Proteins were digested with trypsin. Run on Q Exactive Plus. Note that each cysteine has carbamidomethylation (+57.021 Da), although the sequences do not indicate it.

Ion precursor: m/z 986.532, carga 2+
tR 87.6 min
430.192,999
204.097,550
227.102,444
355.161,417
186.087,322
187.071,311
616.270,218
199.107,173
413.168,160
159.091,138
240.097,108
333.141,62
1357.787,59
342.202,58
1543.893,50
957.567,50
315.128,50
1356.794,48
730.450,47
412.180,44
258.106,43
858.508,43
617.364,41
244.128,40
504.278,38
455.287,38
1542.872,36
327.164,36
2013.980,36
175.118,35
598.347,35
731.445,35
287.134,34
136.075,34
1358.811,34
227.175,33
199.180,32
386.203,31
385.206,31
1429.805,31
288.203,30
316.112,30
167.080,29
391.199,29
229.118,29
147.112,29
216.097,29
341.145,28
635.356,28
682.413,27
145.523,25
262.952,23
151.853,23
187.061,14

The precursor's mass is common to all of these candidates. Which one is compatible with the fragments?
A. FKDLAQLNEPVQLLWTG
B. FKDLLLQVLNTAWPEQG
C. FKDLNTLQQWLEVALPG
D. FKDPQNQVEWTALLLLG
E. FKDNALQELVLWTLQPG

The answer is B, FKDLLLQVLNTAWPEQG.

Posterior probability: 0.99
Annotated peaks:
W immonium: 159.09
y2-H2O: 186.09
y2-NH3: 187.07
internal PE-CO: 199.11
internal LL-CO: 199.18
y2: 204.10
internal NT: 216.10
internal PE: 227.10
internal LL: 227.18
internal DL: 229.12
internal EQ-H2O: 240.10
internal KD: 244.13
internal EQ: 258.11
internal NTA: 287.13
y3-H2O: 315.13
y3-NH3: 316.11
y3: 333.14
internal DLL: 342.20
internal PEQ: 355.16
b3: 391.20
y4-H2O: 412.18
y4-NH3: 413.17
y4: 430.19
internal DLLL: 455.29
b4: 504.28
y5: 616.27
b5: 617.36
b6: 730.45
b7: 858.51
b8: 957.57
b12: 1356.79
b12 M+1: 1357.79
b13: 1542.87